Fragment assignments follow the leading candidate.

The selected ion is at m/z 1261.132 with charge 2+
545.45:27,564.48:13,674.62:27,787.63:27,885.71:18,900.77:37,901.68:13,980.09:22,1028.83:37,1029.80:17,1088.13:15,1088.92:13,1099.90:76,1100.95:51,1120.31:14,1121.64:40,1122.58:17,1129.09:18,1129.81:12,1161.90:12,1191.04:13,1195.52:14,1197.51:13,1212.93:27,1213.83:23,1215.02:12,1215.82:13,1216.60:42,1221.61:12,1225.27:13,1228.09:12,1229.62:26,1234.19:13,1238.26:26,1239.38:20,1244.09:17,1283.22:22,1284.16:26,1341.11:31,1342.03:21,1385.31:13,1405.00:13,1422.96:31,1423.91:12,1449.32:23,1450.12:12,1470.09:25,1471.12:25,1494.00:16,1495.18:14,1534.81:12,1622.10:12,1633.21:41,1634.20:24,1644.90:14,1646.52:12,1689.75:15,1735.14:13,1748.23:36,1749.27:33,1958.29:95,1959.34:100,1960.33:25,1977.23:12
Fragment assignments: [(545.45, "y5"), (674.62, "y6 +E"), (787.63, "y7 +L"), (900.77, "y8 +L"), (1028.83, "y9 +Q"), (1099.90, "y10 +A"), (1212.93, "y11 +I"), (1341.11, "y12 +Q"), (1470.09, "y13 +E"), (1633.21, "y14 +Y"), (1748.23, "y15 +D"), (1958.29, "y17 +PI"), (564.48, "b5"), (1422.96, "b12"), (1494.00, "b13 +A"), (1622.10, "b14 +Q"), (1735.14, "b15 +L"), (1977.23, "b17 +LE"), (901.68, "y8 M+1"), (1029.80, "y9 M+1"), (1100.95, "y10 M+1"), (1213.83, "y11 M+1"), (1342.03, "y12 M+1"), (1423.91, "b12 M+1"), (1471.12, "y13 M+1"), (1495.18, "b13 M+1"), (1634.20, "y14 M+1"), (1749.27, "y15 M+1"), (1959.34, "y17 M+1")]
First choice: M(+15.99)SSLEPIDYEQIAQLLEGLAER, probability 0.99
Mods: oxidation on M1
Formula: C109H177N27O39S
Intensity explained: 60%
Cleavages seen: 12 of 21
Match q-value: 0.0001
Protein: Glutamate--cysteine ligase (SELMODRAFT_83292, D8R0Y2)
Residues: 63-84
Order taken from the database: M1-E5, P6-I7, G18-R22

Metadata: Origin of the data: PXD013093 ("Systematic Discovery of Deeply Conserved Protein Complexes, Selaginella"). Taxon: Selaginella moellendorffii. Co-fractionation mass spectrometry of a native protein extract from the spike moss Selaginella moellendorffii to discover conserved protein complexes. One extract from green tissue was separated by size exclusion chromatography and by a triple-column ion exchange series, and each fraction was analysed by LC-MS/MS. Recorded for this sample: run type: fraction series; material: green tissue; extract: native protein extract, size exclusion chromatography; fraction: SEC fraction 26. For digestion, trypsin was used. Instrument: Orbitrap Fusion Lumos. MS2 resolution: low (0.5 m/z tolerance).